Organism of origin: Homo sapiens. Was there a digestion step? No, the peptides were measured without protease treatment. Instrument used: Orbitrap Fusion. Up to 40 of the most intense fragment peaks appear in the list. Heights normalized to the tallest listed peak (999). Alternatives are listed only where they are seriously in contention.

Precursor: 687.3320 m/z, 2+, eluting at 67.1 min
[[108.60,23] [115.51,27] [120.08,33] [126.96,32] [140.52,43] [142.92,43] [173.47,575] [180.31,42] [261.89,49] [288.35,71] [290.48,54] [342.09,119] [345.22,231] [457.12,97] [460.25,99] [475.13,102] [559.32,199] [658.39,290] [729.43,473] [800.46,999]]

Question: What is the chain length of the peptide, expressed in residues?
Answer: The peptide has 13 residues.

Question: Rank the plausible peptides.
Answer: EDDDVAAVVDGRL, high, 99%

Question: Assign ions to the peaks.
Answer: y3 at 345.22 | y4 at 460.25 | y5 at 559.32 | y6 at 658.39 | y7 at 729.43 | y8 at 800.46 | b4 at 475.13 | b3-H2O at 342.09 | b4-H2O at 457.12

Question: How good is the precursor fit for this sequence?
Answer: Expected m/z 687.3308; deviation +1.8 ppm.

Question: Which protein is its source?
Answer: Glutamine--fructose-6-phosphate aminotransferase [isomerizing] 1 (GFPT1, Q06210), residues 295 to 307.

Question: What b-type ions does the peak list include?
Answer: b4.